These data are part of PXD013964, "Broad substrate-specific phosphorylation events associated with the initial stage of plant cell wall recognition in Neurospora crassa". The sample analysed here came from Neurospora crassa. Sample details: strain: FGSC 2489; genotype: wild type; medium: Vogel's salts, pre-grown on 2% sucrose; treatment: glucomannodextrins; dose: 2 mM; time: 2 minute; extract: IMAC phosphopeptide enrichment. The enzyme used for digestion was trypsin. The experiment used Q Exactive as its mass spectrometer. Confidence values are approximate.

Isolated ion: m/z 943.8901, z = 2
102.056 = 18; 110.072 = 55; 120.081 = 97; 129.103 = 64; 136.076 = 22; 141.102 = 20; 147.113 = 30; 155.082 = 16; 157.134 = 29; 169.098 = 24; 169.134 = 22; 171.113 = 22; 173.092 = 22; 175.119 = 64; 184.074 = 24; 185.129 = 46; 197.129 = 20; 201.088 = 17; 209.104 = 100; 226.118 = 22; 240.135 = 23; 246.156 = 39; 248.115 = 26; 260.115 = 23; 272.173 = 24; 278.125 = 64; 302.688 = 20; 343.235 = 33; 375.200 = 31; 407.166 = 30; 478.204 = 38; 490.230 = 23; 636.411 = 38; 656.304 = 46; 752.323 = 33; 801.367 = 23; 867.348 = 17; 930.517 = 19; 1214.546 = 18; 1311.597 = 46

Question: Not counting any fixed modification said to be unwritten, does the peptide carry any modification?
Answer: Yes (phosphorylation on S3).

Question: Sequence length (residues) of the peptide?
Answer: Peptide length = 16 residues.

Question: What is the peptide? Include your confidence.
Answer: AHS(ph)EAPPHIDFDDEAR (very high)

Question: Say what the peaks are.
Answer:
  175.119 y1+
  246.156 y2+
  375.200 y3+
  490.230 y4+
  752.323 y6+
  867.348 y7+
  1214.546 y10+
  1311.597 y11+
  656.304 y11++
  209.104 b2+
  278.125 b3-H3PO4+
  407.166 b4-H3PO4+
  478.204 b5-H3PO4+
  141.102 int AP-CO
  169.098 int AP
  173.092 int EA-CO
  201.088 int EA
  102.056 imm(E)
  110.072 imm(H)
  120.081 imm(F)

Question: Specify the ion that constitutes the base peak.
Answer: m/z 209.104 is identified as b2+, representing the first 2 residues (AH), charge 1+.

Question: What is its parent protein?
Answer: DUF8035 domain-containing protein (NCU00627, Q7SI25), residues 311 to 326.

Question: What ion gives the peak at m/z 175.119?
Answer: m/z 175.119 represents y1+, namely the last residue (R), charge 1+.

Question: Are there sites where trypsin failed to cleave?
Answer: No missed cleavages.